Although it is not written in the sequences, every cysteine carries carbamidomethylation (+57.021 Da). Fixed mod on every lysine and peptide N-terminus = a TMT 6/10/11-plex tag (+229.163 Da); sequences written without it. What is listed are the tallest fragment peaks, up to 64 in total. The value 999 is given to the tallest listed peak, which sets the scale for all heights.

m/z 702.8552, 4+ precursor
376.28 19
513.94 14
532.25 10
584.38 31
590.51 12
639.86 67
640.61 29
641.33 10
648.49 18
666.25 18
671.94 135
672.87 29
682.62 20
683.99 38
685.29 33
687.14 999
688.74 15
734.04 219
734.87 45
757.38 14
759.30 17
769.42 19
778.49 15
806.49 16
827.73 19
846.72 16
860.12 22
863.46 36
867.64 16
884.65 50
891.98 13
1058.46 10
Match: none found
Precursor neutral mass: 2807.392 Da

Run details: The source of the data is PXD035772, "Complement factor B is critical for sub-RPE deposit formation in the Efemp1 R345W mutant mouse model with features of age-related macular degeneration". The biological source of the sample is Mus musculus. For digestion, trypsin was used. Spectra were acquired by CID fragmentation; the instrument was Orbitrap Fusion Lumos. Fragments were measured at unit resolution, so match them within 0.5 m/z.